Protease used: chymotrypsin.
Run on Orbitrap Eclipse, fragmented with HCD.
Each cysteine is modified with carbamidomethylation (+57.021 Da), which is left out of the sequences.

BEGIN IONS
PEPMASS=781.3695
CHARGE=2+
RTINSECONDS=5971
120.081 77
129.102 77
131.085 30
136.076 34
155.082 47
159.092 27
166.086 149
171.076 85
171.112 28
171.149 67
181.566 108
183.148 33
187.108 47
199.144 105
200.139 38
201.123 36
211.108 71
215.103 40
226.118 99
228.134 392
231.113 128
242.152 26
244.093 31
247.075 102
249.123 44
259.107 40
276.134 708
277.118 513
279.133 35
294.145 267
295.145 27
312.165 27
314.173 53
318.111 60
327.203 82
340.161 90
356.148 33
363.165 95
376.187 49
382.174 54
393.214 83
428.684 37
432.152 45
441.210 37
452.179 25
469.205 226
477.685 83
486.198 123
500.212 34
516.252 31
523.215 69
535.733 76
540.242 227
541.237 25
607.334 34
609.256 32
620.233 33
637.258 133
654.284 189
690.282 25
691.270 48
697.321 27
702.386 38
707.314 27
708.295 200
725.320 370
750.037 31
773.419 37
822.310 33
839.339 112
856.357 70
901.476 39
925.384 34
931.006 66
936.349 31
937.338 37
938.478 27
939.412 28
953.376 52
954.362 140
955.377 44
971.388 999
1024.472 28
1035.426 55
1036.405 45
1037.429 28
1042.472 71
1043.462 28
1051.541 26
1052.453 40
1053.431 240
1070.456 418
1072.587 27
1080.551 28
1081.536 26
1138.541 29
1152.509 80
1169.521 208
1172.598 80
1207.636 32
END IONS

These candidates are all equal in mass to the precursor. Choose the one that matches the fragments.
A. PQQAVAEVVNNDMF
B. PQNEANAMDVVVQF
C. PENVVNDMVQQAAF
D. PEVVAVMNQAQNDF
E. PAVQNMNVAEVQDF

B; PQNEANAMDVVVQF.

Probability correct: 0.99
Assignments: 120.081: imm F, 166.086: y1, 171.149: int. VV-28, 187.108: int. DV-28, 199.144: int. VV, 200.139: int. VQ-28, 215.103: int. DV, 226.118: b2, 228.134: int. VQ, 244.093: int. NE, 247.075: int. MD, 276.134: y2-18, 277.118: y2-17, 294.145: y2, 312.165: a3, 314.173: int. DVV, 318.111: int. AMD, 327.203: int. VVQ, 340.161: b3, 376.187: y3-17, 393.214: y3, 432.152: int. NAMD, 441.210: a4, 452.179: b4-17, 469.205: b4, 523.215: b5-17, 540.242: b5, 637.258: b6-17, 654.284: b6, 697.321: a7, 707.314: b7-18, 708.295: b7-17, 725.320: b7, 839.339: b8-17, 856.357: b8, 953.376: b9-18, 954.362: b9-17, 971.388: b9, 1052.453: b10-18, 1053.431: b10-17, 1070.456: b10, 1152.509: b11-17, 1169.521: b11